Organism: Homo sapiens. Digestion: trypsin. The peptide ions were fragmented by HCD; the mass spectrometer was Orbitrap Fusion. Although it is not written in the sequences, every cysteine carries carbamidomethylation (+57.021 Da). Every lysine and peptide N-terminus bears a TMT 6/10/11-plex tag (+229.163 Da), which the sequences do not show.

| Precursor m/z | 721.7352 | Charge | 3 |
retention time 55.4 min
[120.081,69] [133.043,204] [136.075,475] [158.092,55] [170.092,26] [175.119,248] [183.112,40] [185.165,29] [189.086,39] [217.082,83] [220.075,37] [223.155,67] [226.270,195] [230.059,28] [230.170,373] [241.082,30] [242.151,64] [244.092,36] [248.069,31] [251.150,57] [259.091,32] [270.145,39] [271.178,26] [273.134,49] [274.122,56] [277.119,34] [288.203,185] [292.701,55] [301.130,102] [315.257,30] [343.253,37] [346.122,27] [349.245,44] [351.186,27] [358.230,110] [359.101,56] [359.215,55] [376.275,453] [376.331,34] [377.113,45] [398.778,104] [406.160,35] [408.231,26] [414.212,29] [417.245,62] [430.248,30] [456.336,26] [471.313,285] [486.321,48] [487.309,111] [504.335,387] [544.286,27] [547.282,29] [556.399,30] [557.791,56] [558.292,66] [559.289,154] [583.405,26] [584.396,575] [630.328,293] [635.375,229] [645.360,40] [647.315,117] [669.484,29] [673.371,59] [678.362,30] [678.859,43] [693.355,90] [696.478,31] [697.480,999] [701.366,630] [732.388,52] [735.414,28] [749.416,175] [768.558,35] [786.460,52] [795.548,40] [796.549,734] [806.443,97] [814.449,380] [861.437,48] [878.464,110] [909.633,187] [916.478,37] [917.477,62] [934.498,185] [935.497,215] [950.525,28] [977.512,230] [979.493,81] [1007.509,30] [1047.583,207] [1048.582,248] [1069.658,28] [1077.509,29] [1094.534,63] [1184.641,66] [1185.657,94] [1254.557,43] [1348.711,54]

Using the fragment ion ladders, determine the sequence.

The precursor at m/z 721.7352 with charge 3+ has a neutral mass of 2162.184 Da.

In the y series, reading runs from the C-terminus and begins at water plus a proton (19.018):
y1 376.275: +357.257 = K(+229.16)
y2 504.335: +128.060 = Q
y3 635.375: +131.040 = M
y4 749.416: +114.041 = N
y5 878.464: +129.048 = E
y6 1007.509: +129.045 = E
y7 1094.534: +87.025 = S
y8 1254.557: +160.023 = C(+57.02)
What remains between the final y ion and the whole peptide (MH+)? 908.63 = residues left unassigned

b ladder (N-terminus first), start = proton (1.007):
b1 358.230: +357.223 = Q with the terminal +229.16
b2 471.313: +113.083 = L/I
b3 584.396: +113.083 = L/I
b4 697.480: +113.084 = L/I
b5 796.549: +99.069 = V
b6 909.633: +113.084 = L/I
b7 1069.658: +160.025 = C(+57.02)

Peptide matched to the spectrum: QLILVLCSEENMQK, computed mass 2162.184 Da. The steps do not tell L from I, so the letters chosen there are not shown by the ladders.

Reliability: confident
Labelled peaks:
* 376.275 = y1 +K
* 504.335 = y2 +Q
* 635.375 = y3 +M
* 749.416 = y4 +N
* 878.464 = y5 +E
* 1007.509 = y6 +E
* 1094.534 = y7 +S
* 1254.557 = y8 +C
* 358.230 = b1 +Q
* 471.313 = b2 +L
* 584.396 = b3 +I
* 697.480 = b4 +L
* 796.549 = b5 +V
* 909.633 = b6 +L
* 1069.658 = b7 +C
* 486.321 = y2-18
* 487.309 = y2-17
* 732.388 = y4-17
* 861.437 = y5-17
* 1077.509 = y7-17
* 556.399 = a3
* 669.484 = a4
* 768.558 = a5
* 346.122 = internal-SEE
* 359.101 = internal-CSE-18
* 377.113 = internal-CSE
* 133.043 = immonium C(cam)
* 230.170 = tag ion